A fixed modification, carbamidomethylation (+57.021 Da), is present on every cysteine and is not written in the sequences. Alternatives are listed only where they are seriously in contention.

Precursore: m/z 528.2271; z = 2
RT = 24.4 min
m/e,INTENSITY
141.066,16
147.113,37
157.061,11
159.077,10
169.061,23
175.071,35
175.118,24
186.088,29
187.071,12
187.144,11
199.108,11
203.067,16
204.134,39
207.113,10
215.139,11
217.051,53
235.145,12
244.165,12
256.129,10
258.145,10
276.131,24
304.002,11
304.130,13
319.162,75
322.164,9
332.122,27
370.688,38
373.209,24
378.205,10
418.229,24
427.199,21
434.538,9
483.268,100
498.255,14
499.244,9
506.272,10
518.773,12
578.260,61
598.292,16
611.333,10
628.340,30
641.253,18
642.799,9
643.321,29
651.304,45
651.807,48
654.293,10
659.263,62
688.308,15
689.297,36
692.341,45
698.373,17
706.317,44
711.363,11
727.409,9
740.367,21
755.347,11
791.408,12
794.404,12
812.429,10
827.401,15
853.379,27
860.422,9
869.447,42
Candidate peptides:
1) DSFQCVN[Deamidated]GK	almost certain
Calculated monoisotopic mass: 1054.4390 Da
Precursor error: +0.6 ppm
Matched intensity: 29%
Bond coverage: 7 of 8
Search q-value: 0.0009
Organism: Bos taurus
Neutral mass: 1054.440 Da
Annotated peaks:
y1 147.113
a2 175.071
b2 203.067
y2 204.134
y3 319.162
b3-18 332.122
y4 418.229
y7^2 427.199
y5 578.260
y6-17 689.297
y6 706.317
y7 853.379

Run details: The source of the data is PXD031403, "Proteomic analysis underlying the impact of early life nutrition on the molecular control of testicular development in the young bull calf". This sample is of Bos taurus origin. Conditions of this sample: material: testes parenchyma. enzyme=trypsin. Instrument = Q Exactive; fragmentation = HCD.